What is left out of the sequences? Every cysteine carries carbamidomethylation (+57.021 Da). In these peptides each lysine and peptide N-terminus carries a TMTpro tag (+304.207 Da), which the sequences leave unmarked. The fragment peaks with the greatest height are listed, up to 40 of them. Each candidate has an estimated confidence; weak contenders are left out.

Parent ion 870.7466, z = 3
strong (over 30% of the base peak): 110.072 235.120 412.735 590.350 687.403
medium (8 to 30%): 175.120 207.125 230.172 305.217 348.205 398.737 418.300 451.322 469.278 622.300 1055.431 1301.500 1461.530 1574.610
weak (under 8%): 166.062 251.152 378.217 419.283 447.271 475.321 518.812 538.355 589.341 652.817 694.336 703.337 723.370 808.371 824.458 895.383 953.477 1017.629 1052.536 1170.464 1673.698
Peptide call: IGDPHLVICMDCSADTMTNR
Confidence: 99%
Chemical formula: C100[13C]7H177N29[15N]2O36S4 | Intensity explained: 80% | Taxon: Mus musculus | Observed mass: 2609.218 Da
Annotated peaks:
175.120  y1
622.300  y5
808.371  y7
1055.431  y9
1170.464  y10
1301.500  y11
1461.530  y12
1574.610  y13
1673.698  y14
418.300  b1
475.321  b2
590.350  b3
687.403  b4
824.458  b5
412.735  b5²⁺
469.278  b6²⁺
518.812  b7²⁺
207.125  internal PH-CO
235.120  internal PH
251.152  internal HL
348.205  internal PHL
447.271  internal PHLV
110.072  imm. H
305.217  intact tag

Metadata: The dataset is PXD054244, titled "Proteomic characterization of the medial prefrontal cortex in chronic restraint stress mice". This sample is of Mus musculus origin. The sample: material: medial prefrontal cortex. The proteins underwent trypsin digestion. Recorded on Orbitrap Fusion Lumos.